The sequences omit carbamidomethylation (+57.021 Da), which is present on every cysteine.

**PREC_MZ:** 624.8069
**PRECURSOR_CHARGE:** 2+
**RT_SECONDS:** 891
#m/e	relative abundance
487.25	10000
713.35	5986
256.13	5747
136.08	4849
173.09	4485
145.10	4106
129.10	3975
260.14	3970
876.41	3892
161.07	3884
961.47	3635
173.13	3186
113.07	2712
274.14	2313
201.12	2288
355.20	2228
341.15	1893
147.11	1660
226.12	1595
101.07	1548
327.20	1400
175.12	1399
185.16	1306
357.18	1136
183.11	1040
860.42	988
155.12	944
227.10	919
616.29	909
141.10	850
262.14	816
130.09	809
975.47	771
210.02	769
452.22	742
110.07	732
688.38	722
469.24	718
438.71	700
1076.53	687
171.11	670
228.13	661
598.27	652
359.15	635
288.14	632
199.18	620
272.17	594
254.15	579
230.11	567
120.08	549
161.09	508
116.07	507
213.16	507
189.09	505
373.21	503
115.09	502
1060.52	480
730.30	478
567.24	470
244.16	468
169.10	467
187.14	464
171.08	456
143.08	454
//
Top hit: TATVYPEPQN[Deamidated]K
Reliability: probable
Lower-ranked matches: none found
Modified residues: deamidation on N10 | Molecular formula: C55H85N13O20 | Theoretical neutral mass: 1247.6034 Da | Error: -3.3 ppm | Matched intensity: 66% | Neutral mass: 1247.599 Da
Explained peaks: 147.11 y1; 262.14 y2; 487.25 y4; 616.29 y5; 713.35 y6; 357.18 y6^2+; 876.41 y7; 438.71 y7^2+; 975.47 y8; 1076.53 y9; 173.09 b2; 274.14 b3; 373.21 b4; 129.10 y1-H2O; 130.09 y1-NH3; 469.24 y4-H2O; 256.13 b3-H2O; 355.20 b4-H2O; 145.10 a2; 173.13 int. TV-CO; 183.11 int. TV-H2O; 201.12 int. TV; 226.12 int. PQ; 227.10 int. PE; 341.15 int. PQN[Deamidated]; 452.22 int. PEPQ; 567.24 int. PEPQN[Deamidated]; 101.07 immonium Q; 136.08 immonium Y

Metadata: This one is from Homo sapiens. The sample: run type: fraction series; material: post-mortem brain tissue; clinical group: dementia; fraction: ERLIC fraction 06. Digested with trypsin. MS2 fragmentation method: HCD.